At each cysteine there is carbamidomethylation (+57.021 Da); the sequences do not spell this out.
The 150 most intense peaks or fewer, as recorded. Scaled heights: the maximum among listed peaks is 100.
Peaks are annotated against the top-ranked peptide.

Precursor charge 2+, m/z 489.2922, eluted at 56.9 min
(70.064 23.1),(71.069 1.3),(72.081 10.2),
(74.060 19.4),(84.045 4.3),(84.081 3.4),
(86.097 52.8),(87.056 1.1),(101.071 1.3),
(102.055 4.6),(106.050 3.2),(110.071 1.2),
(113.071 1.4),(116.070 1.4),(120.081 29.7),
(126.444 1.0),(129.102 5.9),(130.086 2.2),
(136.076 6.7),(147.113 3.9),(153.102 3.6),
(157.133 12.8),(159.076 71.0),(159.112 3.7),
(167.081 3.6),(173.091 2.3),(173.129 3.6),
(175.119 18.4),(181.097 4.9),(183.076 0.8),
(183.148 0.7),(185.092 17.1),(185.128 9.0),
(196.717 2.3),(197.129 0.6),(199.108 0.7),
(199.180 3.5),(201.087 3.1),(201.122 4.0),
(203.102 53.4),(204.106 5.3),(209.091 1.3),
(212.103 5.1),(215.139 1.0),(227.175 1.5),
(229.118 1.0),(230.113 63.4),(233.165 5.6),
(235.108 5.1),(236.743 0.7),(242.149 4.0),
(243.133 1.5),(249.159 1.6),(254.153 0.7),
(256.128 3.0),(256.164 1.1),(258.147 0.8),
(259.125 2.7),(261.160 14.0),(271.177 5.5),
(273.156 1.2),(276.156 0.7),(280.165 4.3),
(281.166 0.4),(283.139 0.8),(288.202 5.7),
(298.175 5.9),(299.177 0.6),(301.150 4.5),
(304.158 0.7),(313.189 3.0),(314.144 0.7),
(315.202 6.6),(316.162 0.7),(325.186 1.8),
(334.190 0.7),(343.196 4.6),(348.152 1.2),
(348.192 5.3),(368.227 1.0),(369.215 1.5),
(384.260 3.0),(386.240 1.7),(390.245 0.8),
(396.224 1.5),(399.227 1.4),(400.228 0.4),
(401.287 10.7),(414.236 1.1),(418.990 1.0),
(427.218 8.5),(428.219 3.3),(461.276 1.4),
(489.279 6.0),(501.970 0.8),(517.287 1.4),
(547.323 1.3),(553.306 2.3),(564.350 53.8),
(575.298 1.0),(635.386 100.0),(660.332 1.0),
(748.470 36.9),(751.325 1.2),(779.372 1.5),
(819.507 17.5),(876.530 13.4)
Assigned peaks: a1 74.060; Imm-L/I 86.097; Imm-Y 136.076; internal-AL-CO 157.133; b2 159.076; y1 175.119; internal-AL 185.128; internal-LL-CO 199.180; b3-H2O 212.103; internal-LL 227.175; b3 230.113; internal-AY 235.108; internal-GAL 242.149; internal-ALA 256.164; y2-NH3 271.177; y2 288.202; a4 315.202; b4-H2O 325.186; b4 343.196; internal-LAY 348.192; y3-NH3 384.260; a5 386.240; b5-H2O 396.224; y3 401.287; b5 414.236; internal-LAYL 461.276; y4-NH3 547.323; y4 564.350; y5 635.386; y6 748.470; y7 819.507; y8 876.530
Possible peptides:
* TGALAYLLR (almost certain, 99%)
PTMs: none
Molecular formula: C45H76N12O12
Monoisotopic mass: 976.5706 Da
Precursor mass error: -0.7 ppm
Share of listed intensity explained: 64%
Bonds covered: 8 of 8
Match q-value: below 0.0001
Source protein: Dopey N-terminal domain-containing protein (SMACR_00389, A0A8S8ZNZ1)
Residues: 243-251

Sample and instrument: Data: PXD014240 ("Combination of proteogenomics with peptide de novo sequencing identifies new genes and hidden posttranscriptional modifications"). Sample from Sordaria macrospora. Sample details: strain: R19027 (wild type); genotype: wild type; genome: PRJNA391581; material: mycelium; time: 7 days; medium: BMM liquid medium; method: trypsin digestion, pH 8. Enzyme: trypsin.